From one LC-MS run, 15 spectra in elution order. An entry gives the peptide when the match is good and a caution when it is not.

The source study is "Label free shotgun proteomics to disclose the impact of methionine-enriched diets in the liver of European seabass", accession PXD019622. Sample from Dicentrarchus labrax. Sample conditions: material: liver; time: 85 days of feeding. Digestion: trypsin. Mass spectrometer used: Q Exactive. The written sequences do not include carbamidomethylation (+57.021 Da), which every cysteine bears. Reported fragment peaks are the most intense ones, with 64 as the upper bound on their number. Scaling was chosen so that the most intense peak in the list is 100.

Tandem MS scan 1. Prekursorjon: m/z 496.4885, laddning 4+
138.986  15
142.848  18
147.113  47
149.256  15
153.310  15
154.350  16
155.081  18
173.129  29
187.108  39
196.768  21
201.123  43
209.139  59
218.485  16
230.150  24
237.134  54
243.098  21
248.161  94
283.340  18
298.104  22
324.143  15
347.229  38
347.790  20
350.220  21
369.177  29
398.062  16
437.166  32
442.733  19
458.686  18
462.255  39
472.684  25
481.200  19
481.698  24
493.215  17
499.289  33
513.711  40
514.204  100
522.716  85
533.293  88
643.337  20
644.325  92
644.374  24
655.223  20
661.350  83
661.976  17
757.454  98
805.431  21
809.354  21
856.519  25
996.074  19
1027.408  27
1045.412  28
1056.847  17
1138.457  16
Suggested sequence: QDNGHHSNATFIQADVTK (confidence 90%)
PTMs: none | Backbone bonds with an ion: 7 of 17 | Organism: Dicentrarchus labrax
Fragment ions: 147.113: y1 | 230.150: y2-H2O | 248.161: y2 | 347.229: y3 | 437.166: b8-NH3^2 | 462.255: y4 | 472.684: b9-NH3^2 | 481.200: b9^2 | 522.716: b10-H2O^2 | 533.293: y5 | 643.337: y6-H2O | 644.325: y6-NH3 | 661.350: y6 | 1045.412: b10-NH3

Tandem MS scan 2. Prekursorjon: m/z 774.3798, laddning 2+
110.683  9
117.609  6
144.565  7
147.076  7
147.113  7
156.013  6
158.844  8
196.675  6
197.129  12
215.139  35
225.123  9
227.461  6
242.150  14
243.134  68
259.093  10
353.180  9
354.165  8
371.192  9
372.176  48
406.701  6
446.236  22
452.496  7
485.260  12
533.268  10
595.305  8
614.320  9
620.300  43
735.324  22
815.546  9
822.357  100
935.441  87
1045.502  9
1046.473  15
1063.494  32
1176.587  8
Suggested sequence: LEELQLSDSSPSSR (confidence 99%)
PTMs: none | Backbone bonds with an ion: 9 of 13 | Organism: Dicentrarchus labrax
Fragment ions: 215.139: a2 | 225.123: b2-H2O | 242.150: int LQ | 243.134: b2 | 259.093: int EE | 353.180: int ELQ-H2O | 354.165: b3-H2O | 371.192: int ELQ | 372.176: b3 | 446.236: y4 | 485.260: b4 | 533.268: y5 | 595.305: b5-H2O | 620.300: y6 | 735.324: y7 | 822.357: y8 | 935.441: y9 | 1046.473: y10-NH3 | 1063.494: y10 | 1176.587: y11

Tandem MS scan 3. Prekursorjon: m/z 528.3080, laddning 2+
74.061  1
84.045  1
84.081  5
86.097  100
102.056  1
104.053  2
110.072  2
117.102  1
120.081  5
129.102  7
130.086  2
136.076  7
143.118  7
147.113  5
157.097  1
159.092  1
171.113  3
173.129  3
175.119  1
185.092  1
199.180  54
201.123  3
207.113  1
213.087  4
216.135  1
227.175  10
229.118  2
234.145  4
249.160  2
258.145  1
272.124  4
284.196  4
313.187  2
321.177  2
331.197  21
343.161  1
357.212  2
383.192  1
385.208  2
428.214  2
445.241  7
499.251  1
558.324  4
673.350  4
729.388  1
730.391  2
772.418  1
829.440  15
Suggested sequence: IIGVDINPSK (confidence 99%)
PTMs: none | Backbone bonds with an ion: 8 of 9
Fragment ions: 84.081: immonium K-NH3 | 86.097: immonium L/I | 129.102: y1-H2O | 130.086: y1-NH3 | 143.118: int IG-CO | 147.113: y1 | 157.097: int GV | 171.113: int IG | 185.092: int PS | 199.180: a2 | 201.123: int DI-CO | 216.135: y2-H2O | 227.175: b2 | 229.118: int DI | 234.145: y2 | 272.124: int GVD | 284.196: b3 | 313.187: y3-H2O | 331.197: y3 | 343.161: int DIN | 385.208: int IGVD | 428.214: y4-NH3 | 445.241: y4 | 558.324: y5 | 673.350: y6 | 772.418: y7 | 829.440: y8

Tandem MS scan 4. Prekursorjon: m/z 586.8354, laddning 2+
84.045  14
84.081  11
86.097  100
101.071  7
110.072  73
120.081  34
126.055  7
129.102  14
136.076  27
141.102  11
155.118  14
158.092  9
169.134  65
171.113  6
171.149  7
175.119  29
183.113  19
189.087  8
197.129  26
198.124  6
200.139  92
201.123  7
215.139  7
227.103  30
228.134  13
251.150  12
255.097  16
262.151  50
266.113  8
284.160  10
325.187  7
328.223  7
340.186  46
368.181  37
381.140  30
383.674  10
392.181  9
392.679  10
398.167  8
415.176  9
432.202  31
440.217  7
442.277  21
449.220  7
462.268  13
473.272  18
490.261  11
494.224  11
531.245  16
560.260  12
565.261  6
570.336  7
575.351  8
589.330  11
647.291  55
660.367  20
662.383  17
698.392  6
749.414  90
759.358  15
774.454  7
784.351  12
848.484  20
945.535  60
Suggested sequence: NLPVSSLTVSR (confidence 99%)
PTMs: none | Backbone bonds with an ion: 8 of 10 | Organism: Dicentrarchus labrax
Fragment ions: 86.097: immonium L/I | 158.092: y1-NH3 | 175.119: y1 | 200.139: a2 | 228.134: b2 | 262.151: y2 | 284.160: int PVS | 325.187: b3 | 462.268: y4 | 473.272: y9^2 | 575.351: y5 | 662.383: y6 | 749.414: y7 | 848.484: y8 | 945.535: y9

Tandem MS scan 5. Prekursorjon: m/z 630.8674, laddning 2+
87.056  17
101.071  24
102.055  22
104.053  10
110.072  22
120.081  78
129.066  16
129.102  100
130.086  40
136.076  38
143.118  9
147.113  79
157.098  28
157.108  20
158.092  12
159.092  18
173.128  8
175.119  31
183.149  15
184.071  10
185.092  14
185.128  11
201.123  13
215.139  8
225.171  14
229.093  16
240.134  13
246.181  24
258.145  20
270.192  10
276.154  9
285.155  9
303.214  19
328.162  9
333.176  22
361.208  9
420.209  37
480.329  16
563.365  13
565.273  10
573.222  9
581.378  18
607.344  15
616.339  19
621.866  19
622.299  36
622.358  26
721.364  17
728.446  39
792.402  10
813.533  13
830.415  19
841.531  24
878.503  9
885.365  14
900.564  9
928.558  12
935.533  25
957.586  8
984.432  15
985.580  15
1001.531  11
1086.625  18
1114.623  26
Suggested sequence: RLPLTFLSGEK (confidence 99%)
PTMs: none | Backbone bonds with an ion: 8 of 10 | Organism: Dicentrarchus labrax
Fragment ions: 102.055: immonium E | 120.081: immonium F | 129.102: y1-H2O | 130.086: y1-NH3 | 147.113: y1 | 258.145: y2-H2O | 270.192: b2 | 276.154: y2 | 333.176: y3 | 420.209: y4 | 480.329: b4 | 563.365: b5-H2O | 581.378: b5 | 621.866: precursor-H2O^2 | 622.358: precursor-NH3^2 | 728.446: b6 | 813.533: a7 | 841.531: b7 | 900.564: a8 | 928.558: b8 | 957.586: a9 | 985.580: b9 | 1086.625: y10-H2O | 1114.623: b10

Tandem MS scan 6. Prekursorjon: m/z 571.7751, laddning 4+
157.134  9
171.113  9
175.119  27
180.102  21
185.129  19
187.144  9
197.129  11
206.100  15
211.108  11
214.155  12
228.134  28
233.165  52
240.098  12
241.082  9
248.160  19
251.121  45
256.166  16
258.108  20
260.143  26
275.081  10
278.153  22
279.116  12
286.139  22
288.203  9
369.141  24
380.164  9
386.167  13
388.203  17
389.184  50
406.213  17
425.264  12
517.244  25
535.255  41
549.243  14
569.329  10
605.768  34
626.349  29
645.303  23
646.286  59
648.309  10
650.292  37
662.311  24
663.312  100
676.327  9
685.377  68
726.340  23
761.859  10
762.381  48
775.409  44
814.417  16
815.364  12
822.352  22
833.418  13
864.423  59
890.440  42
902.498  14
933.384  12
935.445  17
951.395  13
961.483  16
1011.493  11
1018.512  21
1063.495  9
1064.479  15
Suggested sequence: MKEPASHGWGELAGAVQEQMK (confidence 99%)
PTMs: none | Backbone bonds with an ion: 11 of 20 | Organism: Dicentrarchus labrax
Fragment ions: 157.134: int LA-CO | 171.113: int AV | 185.129: int LA | 228.134: int VQ | 240.098: int QE-H2O | 258.108: int QE | 260.143: b2 | 278.153: y2 | 386.167: int QEQ | 388.203: y3-H2O | 389.184: b3 | 406.213: y3 | 517.244: y4-H2O | 535.255: y4 | 605.768: b11^2 | 645.303: y5-H2O | 646.286: y5-NH3 | 662.311: b12^2 | 663.312: y5 | 726.340: b14^2 | 761.859: b15^2 | 762.381: y6 | 833.418: y7 | 890.440: y8 | 961.483: y9
Another precursor seems to contribute: FIGGCCGFEPYHIR (3+), giving 175.119: y1 | 288.203: y2 | 425.264: y3 | 685.377: y5 | 814.417: y6 | 1018.512: y8

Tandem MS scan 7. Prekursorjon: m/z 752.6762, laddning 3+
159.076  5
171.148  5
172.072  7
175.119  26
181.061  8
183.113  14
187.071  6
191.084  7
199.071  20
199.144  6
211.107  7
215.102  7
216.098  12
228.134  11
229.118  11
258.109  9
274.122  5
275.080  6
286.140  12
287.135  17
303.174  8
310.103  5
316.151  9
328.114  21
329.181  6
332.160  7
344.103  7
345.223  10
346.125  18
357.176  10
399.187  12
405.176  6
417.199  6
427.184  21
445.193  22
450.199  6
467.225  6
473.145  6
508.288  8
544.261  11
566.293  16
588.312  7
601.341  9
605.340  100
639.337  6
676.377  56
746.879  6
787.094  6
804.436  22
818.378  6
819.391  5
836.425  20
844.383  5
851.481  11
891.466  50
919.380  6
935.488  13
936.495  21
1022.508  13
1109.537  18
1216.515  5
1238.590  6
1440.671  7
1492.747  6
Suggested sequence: ESEVVLCGGSESMSQAPYAVR (confidence 90%)
PTMs: only the fixed ones | Backbone bonds with an ion: 13 of 20 | Organism: Dicentrarchus labrax
Fragment ions: 171.148: int VV-CO | 175.119: y1 | 199.071: b2-H2O | 199.144: int VV | 211.107: int EV-H2O | 216.098: int SQ | 229.118: int EV | 274.122: int LC | 275.080: int CGG | 287.135: int SQA | 303.174: y5^2 | 316.151: int SEV | 328.114: b3-H2O | 332.160: int APY | 345.223: y3 | 346.125: b3 | 417.199: a4 | 427.184: b4-H2O | 445.193: b4 | 508.288: y4 | 544.261: b5 | 588.312: y5-NH3 | 605.340: y5 | 639.337: b6-H2O | 676.377: y6 | 804.436: y7 | 891.466: y8 | 1022.508: y9 | 1109.537: y10 | 1216.515: b12-H2O | 1238.590: y11

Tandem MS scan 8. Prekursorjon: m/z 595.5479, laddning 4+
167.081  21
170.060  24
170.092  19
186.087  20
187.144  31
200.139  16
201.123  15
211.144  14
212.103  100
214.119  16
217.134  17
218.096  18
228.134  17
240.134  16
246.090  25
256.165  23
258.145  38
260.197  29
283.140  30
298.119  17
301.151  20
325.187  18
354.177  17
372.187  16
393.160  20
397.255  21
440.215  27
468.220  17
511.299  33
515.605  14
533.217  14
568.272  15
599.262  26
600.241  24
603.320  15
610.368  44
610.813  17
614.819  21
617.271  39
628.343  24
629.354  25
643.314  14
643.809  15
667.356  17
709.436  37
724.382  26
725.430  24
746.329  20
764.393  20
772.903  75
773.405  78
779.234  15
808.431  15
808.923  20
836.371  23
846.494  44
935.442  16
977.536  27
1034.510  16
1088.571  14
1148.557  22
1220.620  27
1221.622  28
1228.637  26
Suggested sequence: GGASVNMFAPNIDQMHVVNHLK (confidence 99%)
PTMs: none | Backbone bonds with an ion: 14 of 21 | Organism: Dicentrarchus labrax
Fragment ions: 186.087: b3 | 200.139: int NI-CO | 212.103: int PN | 214.119: int VN | 218.096: int NM-CO | 228.134: int NI | 240.134: int ASV-H2O | 246.090: int NM | 258.145: int ASV | 260.197: y2 | 283.140: int APN | 301.151: int SVN | 325.187: int PNI | 354.177: b5-H2O | 372.187: b5 | 393.160: int NMF | 397.255: y3 | 440.215: int PNID | 468.220: b6-H2O | 511.299: y4 | 515.605: y13^3 | 568.272: int PNIDQ | 599.262: b7-H2O | 600.241: b7-NH3 | 610.368: y5 | 610.813: y10^2 | 617.271: b7 | 667.356: y11^2 | 709.436: y6 | 724.382: y12^2 | 746.329: b8-H2O | 764.393: y13-NH3^2 | 772.903: y13^2 | 773.405: y13^2 M+1 | 846.494: y7 | 977.536: y8 | 1088.571: y9-NH3 | 1220.620: y10 | 1221.622: y10 M+1

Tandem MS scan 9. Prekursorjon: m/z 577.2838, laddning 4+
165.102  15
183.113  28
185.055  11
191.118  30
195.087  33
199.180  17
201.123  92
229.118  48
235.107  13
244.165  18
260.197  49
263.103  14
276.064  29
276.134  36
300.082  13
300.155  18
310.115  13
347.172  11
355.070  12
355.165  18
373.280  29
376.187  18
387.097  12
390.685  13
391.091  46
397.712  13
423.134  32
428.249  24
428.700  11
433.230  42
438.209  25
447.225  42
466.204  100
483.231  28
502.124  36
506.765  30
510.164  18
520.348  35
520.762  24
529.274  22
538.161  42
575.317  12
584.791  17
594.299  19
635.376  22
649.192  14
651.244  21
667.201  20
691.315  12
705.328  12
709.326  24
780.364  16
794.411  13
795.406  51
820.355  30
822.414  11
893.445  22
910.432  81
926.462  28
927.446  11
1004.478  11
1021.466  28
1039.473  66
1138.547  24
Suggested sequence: HGDGVKDIAFQVEDCDFIIK (confidence 99%)
PTMs: only the fixed ones | Backbone bonds with an ion: 16 of 19 | Organism: Dicentrarchus labrax
Fragment ions: 195.087: b2 | 201.123: int DI-CO | 229.118: int DI | 235.107: int DF-CO | 260.197: y2 | 263.103: int DF | 276.064: int DC | 276.134: int FQ | 300.155: int DIA | 310.115: b3 | 347.172: int AFQ | 355.165: b7^2 | 373.280: y3 | 376.187: int DFI | 391.091: int DCD | 423.134: int CDF | 428.249: int KDIA | 438.209: a5 | 447.225: b9^2 | 466.204: b5 | 520.348: y4 | 520.762: b10^2 | 538.161: int DCDF | 584.791: b11^2 | 594.299: b6 | 635.376: y5 | 691.315: b7-H2O | 709.326: b7 | 794.411: a8 | 795.406: y6 | 822.414: b8 | 893.445: b9 | 910.432: y7 | 1021.466: y8-H2O | 1039.473: y8 | 1138.547: y9

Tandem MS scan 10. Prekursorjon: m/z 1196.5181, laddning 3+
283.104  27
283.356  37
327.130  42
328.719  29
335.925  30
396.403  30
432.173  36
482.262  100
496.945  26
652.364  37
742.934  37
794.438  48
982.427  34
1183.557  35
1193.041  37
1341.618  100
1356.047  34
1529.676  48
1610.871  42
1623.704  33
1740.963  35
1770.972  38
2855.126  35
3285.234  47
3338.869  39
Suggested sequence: DTQSCNSNPAEGEEGERVVSEEEMEAAAVTFSK (confidence 60%); alternatively other (confidence 40%)
Fragment ions: 327.130: b3-H2O | 432.173: b4 | 482.262: y4 | 652.364: y6 | 794.438: y8 | 1183.557: y11

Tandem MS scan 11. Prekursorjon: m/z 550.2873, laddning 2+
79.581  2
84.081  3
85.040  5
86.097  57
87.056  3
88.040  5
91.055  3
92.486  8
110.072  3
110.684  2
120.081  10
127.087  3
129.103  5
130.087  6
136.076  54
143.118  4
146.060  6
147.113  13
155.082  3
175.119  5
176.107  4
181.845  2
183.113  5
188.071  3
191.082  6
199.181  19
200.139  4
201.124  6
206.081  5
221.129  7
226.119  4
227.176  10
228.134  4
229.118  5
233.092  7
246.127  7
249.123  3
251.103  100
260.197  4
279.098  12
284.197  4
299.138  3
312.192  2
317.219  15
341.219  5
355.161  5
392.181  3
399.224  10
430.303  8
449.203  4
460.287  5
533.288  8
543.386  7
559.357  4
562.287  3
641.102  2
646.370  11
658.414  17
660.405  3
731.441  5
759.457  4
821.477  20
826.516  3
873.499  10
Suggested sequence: DYYDILGIK (confidence 99%)
PTMs: none | Backbone bonds with an ion: 7 of 8 | Organism: Dicentrarchus labrax
Fragment ions: 84.081: immonium K-NH3 | 86.097: immonium L/I | 88.040: a1 | 129.103: y1-H2O | 130.087: y1-NH3 | 136.076: immonium Y | 147.113: y1 | 199.181: int IL-CO | 201.124: int DI-CO | 227.176: int IL | 229.118: int DI | 251.103: a2 | 260.197: y2 | 279.098: b2 | 284.197: int ILG | 317.219: y3 | 392.181: int YDI | 399.224: int DILG | 430.303: y4 | 543.386: y5 | 658.414: y6 | 821.477: y7

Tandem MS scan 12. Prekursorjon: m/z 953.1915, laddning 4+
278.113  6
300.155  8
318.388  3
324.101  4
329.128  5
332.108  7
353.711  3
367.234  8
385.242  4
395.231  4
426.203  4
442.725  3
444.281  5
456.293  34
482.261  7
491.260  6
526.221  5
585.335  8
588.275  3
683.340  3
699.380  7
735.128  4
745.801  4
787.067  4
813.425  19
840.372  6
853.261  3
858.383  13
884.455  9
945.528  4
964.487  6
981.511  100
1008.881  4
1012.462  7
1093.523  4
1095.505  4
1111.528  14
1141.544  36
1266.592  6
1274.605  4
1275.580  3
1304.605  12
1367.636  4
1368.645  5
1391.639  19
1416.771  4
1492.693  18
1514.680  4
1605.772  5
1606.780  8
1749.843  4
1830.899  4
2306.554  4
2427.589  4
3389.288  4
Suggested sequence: ELGLSEDNPGVYNGSWGGSGEVITSYCPANNEPIAR (confidence 90%)
PTMs: only the fixed ones | Backbone bonds with an ion: 16 of 35 | Organism: Dicentrarchus labrax
Fragment ions: 278.113: int YN | 300.155: b3 | 324.101: int YC | 329.128: int CPA | 332.108: int SED | 395.231: b4-H2O | 456.293: y4 | 482.261: b5-H2O | 491.260: y9^2 | 585.335: y5 | 588.275: int PGVYNG | 699.380: y6 | 813.425: y7 | 840.372: b8-H2O | 858.383: b8 | 884.455: y8 | 964.487: y9-NH3 | 981.511: y9 | 1012.462: b10 | 1093.523: b11-H2O | 1111.528: b11 | 1141.544: y10 | 1274.605: b12 | 1304.605: y11 | 1391.639: y12 | 1492.693: y13 | 1514.680: b15-H2O | 1605.772: y14 | 1606.780: y14 M+1

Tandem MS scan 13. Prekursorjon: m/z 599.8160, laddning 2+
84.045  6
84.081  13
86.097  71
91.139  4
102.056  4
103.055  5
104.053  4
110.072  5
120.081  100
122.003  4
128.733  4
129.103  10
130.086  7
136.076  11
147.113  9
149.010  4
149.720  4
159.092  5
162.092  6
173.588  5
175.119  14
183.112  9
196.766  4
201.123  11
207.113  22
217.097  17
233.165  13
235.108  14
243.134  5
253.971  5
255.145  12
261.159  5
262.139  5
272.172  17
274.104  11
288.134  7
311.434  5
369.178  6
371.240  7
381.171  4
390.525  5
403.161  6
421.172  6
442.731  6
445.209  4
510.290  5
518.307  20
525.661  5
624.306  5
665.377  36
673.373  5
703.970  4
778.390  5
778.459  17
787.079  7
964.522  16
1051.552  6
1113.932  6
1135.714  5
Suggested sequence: FSADLFFVPR (confidence 99%)
PTMs: none | Backbone bonds with an ion: 8 of 9 | Organism: Dicentrarchus labrax
Fragment ions: 86.097: immonium L/I | 120.081: immonium F | 175.119: y1 | 207.113: a2 | 217.097: b2-H2O | 233.165: int LF-CO | 235.108: b2 | 255.145: y2-NH3 | 261.159: int LF | 272.172: y2 | 274.104: int SAD | 288.134: b3-H2O | 371.240: y3 | 403.161: b4-H2O | 421.172: b4 | 518.307: y4 | 665.377: y5 | 778.459: y6 | 964.522: y8 | 1051.552: y9

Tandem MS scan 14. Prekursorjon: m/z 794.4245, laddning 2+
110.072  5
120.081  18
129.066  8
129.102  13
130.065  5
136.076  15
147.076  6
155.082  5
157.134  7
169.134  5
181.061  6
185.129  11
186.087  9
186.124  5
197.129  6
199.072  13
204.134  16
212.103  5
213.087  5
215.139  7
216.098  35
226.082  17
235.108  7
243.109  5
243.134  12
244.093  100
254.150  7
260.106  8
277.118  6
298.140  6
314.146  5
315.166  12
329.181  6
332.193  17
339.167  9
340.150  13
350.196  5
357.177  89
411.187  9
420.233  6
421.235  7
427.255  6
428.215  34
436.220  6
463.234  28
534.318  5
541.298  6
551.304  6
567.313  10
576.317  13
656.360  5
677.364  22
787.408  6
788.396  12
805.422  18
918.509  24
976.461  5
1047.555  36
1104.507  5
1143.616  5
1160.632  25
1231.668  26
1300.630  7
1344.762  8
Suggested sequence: NELAIELQTLMQGK (confidence 99%)
PTMs: none | Backbone bonds with an ion: 11 of 13 | Organism: Dicentrarchus labrax
Fragment ions: 129.102: y1-H2O | 157.134: int LA-CO | 185.129: int LA | 186.087: int QG | 186.124: y2-H2O | 197.129: int TL-H2O | 204.134: y2 | 215.139: int TL | 216.098: a2 | 226.082: b2-H2O | 243.134: int EL | 244.093: b2 | 260.106: int MQ | 315.166: y3-NH3 | 329.181: a3 | 332.193: y3 | 339.167: b3-H2O | 340.150: b3-NH3 | 357.177: b3 | 411.187: b4-NH3 | 427.255: int ELAI | 428.215: b4 | 463.234: y4 | 541.298: b5 | 576.317: y5 | 677.364: y6 | 787.408: y7-H2O | 788.396: y7-NH3 | 805.422: y7 | 918.509: y8 | 1047.555: y9 | 1143.616: y10-NH3 | 1160.632: y10 | 1231.668: y11 | 1344.762: y12

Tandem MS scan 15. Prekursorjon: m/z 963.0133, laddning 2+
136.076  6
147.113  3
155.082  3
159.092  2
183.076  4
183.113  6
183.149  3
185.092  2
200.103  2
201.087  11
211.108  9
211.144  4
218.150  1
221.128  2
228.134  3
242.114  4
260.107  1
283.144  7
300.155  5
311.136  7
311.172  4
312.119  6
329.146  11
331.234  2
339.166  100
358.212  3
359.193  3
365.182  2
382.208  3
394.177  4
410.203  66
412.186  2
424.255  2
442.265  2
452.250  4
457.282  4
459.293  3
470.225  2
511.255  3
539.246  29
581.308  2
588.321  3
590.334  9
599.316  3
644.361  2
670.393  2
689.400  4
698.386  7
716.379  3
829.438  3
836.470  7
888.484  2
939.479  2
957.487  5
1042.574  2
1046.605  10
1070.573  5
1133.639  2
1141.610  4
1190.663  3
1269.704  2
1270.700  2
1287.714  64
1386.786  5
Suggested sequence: (pyro)-QVQAEVPGSPIFVMQLAK (confidence 99%)
PTMs: cyclisation to pyroglutamate on the N-terminus | Backbone bonds with an ion: 15 of 17 | Organism: Dicentrarchus labrax
Fragment ions: 147.113: y1 | 155.082: int PG | 183.076: int AE-H2O | 183.113: a2 | 183.149: int PI-CO | 185.092: int SP | 200.103: int QA | 201.087: int AE | 211.108: b2 | 211.144: int PI | 218.150: y2 | 228.134: int VQ | 242.114: int PGS | 260.107: int MQ | 300.155: int AEV | 311.136: int QAE-H2O | 311.172: a3 | 329.146: int QAE | 331.234: y3 | 339.166: b3 | 358.212: int PIF | 382.208: a4 | 410.203: b4 | 442.265: y4-NH3 | 452.250: int PGSPI | 457.282: int PIFV | 459.293: y4 | 511.255: a5 | 539.246: b5 | 588.321: int PIFVM | 590.334: y5 | 599.316: int PGSPIF | 644.361: y12^2 | 689.400: y6 | 716.379: int PIFVMQ | 836.470: y7 | 1046.605: y9 | 1133.639: y10 | 1190.663: y11 | 1269.704: y12-H2O | 1270.700: y12-H2O M+1 | 1287.714: y12 | 1386.786: y13